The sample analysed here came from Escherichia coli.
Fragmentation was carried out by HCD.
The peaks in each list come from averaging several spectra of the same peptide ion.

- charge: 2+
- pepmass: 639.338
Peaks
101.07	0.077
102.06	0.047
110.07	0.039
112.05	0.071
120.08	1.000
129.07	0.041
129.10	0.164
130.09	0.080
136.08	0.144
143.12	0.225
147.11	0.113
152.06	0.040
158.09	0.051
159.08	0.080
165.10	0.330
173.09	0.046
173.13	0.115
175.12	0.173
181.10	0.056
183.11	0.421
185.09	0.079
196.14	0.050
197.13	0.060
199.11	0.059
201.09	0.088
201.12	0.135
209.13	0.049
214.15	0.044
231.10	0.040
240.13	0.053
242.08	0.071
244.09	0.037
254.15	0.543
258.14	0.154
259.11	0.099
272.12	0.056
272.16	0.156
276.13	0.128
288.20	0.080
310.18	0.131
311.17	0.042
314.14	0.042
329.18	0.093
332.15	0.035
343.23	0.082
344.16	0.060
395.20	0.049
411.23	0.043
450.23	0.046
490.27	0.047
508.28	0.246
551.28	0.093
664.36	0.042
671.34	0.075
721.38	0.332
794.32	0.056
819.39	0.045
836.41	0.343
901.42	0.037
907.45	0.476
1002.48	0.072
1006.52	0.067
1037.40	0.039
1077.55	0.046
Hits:
  ISAVAN(+0.98)GLTTSSR - high, 99%
Modifications: deamidation on N6
Chemical formula: C52H92N16O21
Intensity explained: 44%
Backbone bonds with an ion: 9 of 12
Residues whose order the peaks leave open: I1-S2, T10-S12
Annotated peaks:
* 158.09 = y1-NH3
* 173.13 = a2
* 175.12 = y1
* 183.11 = b2-H2O
* 201.12 = b2
* 240.13 = internal SAV-H2O
* 244.09 = internal AN(+0.98)G
* 254.15 = b3-H2O
* 258.14 = internal SAV
* 272.16 = b3
* 329.18 = internal SAVA
* 332.15 = y3-NH3
* 450.23 = y4
* 551.28 = y5
* 664.36 = y6
* 721.38 = y7
* 819.39 = y8-NH3
* 836.41 = y8
* 907.45 = y9
* 1006.52 = y10
* 1077.55 = y11